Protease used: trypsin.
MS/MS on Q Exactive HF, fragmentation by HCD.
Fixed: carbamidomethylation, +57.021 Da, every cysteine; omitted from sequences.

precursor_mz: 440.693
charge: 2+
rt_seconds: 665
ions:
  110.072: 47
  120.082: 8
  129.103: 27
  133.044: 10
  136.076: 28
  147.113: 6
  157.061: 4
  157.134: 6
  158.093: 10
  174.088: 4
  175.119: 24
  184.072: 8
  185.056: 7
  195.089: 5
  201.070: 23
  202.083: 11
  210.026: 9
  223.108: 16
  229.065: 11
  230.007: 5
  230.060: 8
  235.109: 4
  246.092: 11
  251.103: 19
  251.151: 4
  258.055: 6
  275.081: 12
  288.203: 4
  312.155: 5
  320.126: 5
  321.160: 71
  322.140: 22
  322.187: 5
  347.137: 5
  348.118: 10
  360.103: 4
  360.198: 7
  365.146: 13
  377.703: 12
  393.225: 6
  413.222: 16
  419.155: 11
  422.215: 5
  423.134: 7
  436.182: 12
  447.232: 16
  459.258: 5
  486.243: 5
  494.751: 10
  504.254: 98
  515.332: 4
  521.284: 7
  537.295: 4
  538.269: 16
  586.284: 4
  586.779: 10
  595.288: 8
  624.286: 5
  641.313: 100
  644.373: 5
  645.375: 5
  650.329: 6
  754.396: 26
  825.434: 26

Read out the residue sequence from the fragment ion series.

The neutral mass is 879.371 Da for the 2+ precursor at m/z 440.693.

The y series is read from the C-terminus and starts from water plus a proton (19.018):
y1 175.119: +156.101 = R
y3 393.225: +218.106 = tentatively A + F, order unknown
y4 521.284: +128.059 = Q
y5 650.329: +129.045 = E
End of the y ladder to MH+: 230.05 = a gap consistent with D + D

Reading, N- to C-terminus: [230.05]EQ[218.106]R (unresolved stretches are given as masses).

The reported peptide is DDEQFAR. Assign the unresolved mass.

230.05 Da is DD, whose residues add up to 230.054.
218.106 Da is FA, whose residues add up to 218.106.
The whole peptide comes to 879.372 Da, against 879.371 measured.

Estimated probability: 90%
Peak identities: 504.254 y4-NH3, 175.119 y1, 158.093 y1-NH3, 120.082 F immonium, 521.284 y4, 393.225 y3, 650.329 y5, 360.103 b3
Another precursor seems to contribute: MNSYAIHGSGAGR, charge 3, m/z 440.87; its peaks: 246.092 b2, 360.198 y4, 447.232 y5, 641.313 y7, 754.396 y8, 825.434 y9